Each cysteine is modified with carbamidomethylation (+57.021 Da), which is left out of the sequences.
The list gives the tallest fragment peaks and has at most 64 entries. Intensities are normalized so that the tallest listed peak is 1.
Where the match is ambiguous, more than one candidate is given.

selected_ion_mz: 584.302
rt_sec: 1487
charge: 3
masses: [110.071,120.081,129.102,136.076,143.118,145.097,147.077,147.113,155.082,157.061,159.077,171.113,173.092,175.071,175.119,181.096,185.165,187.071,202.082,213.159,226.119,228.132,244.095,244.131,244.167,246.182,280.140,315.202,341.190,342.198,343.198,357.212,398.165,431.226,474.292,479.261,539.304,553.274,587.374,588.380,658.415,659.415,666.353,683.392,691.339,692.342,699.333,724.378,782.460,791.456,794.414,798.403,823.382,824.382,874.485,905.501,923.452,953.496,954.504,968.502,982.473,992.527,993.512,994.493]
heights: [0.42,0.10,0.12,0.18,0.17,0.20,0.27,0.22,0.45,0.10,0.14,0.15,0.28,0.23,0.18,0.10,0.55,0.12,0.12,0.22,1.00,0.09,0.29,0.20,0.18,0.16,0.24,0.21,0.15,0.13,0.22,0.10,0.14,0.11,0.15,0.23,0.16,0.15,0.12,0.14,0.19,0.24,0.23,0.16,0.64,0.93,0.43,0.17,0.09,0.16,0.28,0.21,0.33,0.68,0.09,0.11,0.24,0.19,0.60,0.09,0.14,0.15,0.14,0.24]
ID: AAHIFNEGLVCHQVR, 0.90
Modifications: only the fixed ones
Chemical formula: C76H119N25O21S
Calculated mass: 1749.8733 Da
Backbone bonds with an ion: 6 of 14
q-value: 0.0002
Organism: Bos taurus
Measured neutral mass: 1749.884 Da
Annotated peaks:
  699.33 y5
  110.07 H immonium
  280.14 b3
  798.40 y6
  175.12 y1
  539.30 y4
  120.08 F immonium
  968.50 y8

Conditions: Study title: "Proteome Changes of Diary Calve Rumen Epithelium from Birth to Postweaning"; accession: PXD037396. Species of origin: Bos taurus. Conditions of this sample: strain: Holstein; material: rumen epithelium. Digestion: trypsin. Mass spectrometer: Q Exactive HF. Fragmentation method: HCD.